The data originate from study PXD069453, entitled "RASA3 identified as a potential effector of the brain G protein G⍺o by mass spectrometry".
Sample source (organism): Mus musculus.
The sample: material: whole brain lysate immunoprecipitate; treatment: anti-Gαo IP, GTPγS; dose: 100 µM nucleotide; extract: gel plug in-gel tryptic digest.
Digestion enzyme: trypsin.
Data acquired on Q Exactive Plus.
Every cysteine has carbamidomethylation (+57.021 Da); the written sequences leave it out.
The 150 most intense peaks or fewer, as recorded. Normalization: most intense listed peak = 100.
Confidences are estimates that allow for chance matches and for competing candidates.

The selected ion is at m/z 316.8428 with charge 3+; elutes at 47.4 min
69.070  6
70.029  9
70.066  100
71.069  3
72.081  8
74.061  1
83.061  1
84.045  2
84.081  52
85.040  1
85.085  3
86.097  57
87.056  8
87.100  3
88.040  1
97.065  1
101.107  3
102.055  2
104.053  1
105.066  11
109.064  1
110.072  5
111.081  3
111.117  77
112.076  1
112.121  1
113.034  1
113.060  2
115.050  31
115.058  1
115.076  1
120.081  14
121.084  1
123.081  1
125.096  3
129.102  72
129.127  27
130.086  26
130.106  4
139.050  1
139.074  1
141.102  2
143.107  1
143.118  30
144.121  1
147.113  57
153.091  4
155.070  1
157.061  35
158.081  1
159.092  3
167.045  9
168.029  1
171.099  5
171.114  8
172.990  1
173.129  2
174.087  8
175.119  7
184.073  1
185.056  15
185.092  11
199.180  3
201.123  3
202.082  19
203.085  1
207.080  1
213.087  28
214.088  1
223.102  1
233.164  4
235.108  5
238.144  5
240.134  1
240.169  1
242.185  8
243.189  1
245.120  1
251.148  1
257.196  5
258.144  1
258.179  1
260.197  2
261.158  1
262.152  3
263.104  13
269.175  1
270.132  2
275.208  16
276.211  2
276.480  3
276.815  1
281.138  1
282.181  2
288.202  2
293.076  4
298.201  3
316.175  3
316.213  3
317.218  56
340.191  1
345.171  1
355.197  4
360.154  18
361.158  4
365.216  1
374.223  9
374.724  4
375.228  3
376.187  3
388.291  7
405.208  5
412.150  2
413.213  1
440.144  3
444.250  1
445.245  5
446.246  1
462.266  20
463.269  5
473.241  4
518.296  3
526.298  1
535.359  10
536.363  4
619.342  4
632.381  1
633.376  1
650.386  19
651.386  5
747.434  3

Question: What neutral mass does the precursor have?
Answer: 947.507 Da [(m/z − 1.00728) × 3].

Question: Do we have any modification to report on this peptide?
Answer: Negative.

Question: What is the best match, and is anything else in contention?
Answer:
1. SNPDFLKK (almost certain)

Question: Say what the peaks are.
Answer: 70.066 immonium P, 71.069 immonium P iso1, 74.061 y1++, 84.081 immonium K-NH3, 85.085 immonium K-NH3 iso1, 86.097 immonium L/I, 87.056 immonium N, 87.100 immonium L/I iso1, 88.040 immonium D, 101.107 immonium K, 120.081 immonium F, 121.084 immonium F iso1, 129.102 y1-H2O, 130.086 y1-NH3, 130.106 y1-H2O iso1, 147.113 y1, 174.087 a2, 184.073 b2-H2O, 185.056 b2-NH3, 202.082 b2, 203.085 b2 iso1, 257.196 y2-H2O, 258.179 y2-NH3, 275.208 y2, 276.211 y2 iso1, 360.154 internal PDF, 361.158 internal PDF iso1, 365.216 y6-H2O++, 374.223 y6++, 374.724 y6++ iso1, 375.228 y6++ iso2, 376.187 internal DFL, 388.291 y3, 473.241 internal PDFL, 535.359 y4, 536.363 y4 iso1, 632.381 y5-H2O, 650.386 y5, 651.386 y5 iso1, 747.434 y6

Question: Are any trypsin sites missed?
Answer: Yes, 1: after K7.